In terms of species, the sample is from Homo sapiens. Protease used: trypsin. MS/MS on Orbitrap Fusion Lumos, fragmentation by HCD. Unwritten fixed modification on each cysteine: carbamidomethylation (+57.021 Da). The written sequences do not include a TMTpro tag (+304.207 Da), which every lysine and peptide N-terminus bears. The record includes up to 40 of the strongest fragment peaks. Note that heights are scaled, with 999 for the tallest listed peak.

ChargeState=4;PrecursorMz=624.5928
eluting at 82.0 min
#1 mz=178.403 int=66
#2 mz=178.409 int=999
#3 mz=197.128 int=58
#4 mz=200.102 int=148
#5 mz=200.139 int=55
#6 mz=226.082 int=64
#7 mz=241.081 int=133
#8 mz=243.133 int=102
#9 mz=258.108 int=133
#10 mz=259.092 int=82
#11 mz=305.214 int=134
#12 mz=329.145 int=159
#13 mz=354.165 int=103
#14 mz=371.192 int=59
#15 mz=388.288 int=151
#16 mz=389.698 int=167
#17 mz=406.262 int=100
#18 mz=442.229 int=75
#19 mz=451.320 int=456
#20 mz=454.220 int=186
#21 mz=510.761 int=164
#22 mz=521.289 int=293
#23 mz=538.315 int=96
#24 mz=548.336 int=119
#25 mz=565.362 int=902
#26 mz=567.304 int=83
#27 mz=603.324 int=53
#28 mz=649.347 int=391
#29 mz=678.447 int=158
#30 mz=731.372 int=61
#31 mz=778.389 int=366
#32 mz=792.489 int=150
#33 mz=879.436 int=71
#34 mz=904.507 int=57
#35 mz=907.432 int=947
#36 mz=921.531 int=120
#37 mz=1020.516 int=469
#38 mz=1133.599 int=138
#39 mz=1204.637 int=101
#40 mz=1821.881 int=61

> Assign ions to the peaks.
| m/z | ion |
|---|---|
| 200.102 | AQ internal |
| 241.081 | EE-H2O internal |
| 243.133 | EL internal |
| 258.108 | QE internal |
| 259.092 | EE internal |
| 305.214 | whole tag |
| 329.145 | AQE internal |
| 371.192 | QEL internal |
| 406.262 | b1 |
| 442.229 | LAQE internal |
| 451.320 | y1 |
| 521.289 | b2 |
| 548.336 | y2-NH3 |
| 565.362 | y2 |
| 649.347 | b3 |
| 678.447 | y3 |
| 778.389 | b4 |
| 792.489 | y4 |
| 879.436 | a5 |
| 904.507 | y5-NH3 |
| 907.432 | b5 |
| 921.531 | y5 |
| 1020.516 | b6 |
| 1133.599 | b7 |
| 1204.637 | b8 |

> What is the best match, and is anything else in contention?
TDQEELLAQELENLNK
Match probability: 0.99

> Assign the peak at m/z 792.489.
mz=792.489; ion=y4; description=the last 4 residues (NLNK), charge 1+

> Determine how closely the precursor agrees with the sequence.
Calculation gives m/z 624.5926, hence an error of +0.4 ppm.

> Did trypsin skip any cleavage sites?
None present.